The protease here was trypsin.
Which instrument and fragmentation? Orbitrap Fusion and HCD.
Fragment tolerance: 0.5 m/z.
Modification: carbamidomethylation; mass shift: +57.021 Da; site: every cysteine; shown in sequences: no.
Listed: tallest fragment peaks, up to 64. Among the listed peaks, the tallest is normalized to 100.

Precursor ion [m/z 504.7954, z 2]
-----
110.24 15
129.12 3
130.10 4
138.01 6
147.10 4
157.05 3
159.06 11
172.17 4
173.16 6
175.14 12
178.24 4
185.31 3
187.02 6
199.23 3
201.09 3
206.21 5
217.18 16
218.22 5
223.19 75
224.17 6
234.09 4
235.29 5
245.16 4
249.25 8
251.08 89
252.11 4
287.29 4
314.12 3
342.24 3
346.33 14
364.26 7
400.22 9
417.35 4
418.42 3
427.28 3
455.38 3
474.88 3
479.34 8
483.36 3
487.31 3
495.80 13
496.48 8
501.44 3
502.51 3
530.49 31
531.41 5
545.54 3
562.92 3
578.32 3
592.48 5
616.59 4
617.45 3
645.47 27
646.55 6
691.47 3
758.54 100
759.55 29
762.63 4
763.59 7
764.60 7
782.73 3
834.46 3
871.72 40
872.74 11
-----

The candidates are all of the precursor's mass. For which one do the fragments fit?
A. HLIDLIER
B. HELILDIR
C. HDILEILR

HLIDLIER, labeled A.

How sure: 0.98
Assigned peaks:
m/z 175.14: y(1)
m/z 223.19: a(2)
m/z 251.08: b(2)
m/z 287.29: y(2)-NH3
m/z 346.33: b(3)-H2O
m/z 364.26: b(3)
m/z 400.22: y(3)-NH3
m/z 417.35: y(3)
m/z 479.34: b(4)
m/z 495.80: prec-H2O^2+
m/z 530.49: y(4)
m/z 531.41: y(4) iso1
m/z 592.48: b(5)
m/z 645.47: y(5)
m/z 646.55: y(5) iso1
m/z 758.54: y(6)
m/z 759.55: y(6) iso1
m/z 834.46: b(7)
m/z 871.72: y(7)
m/z 872.74: y(7) iso1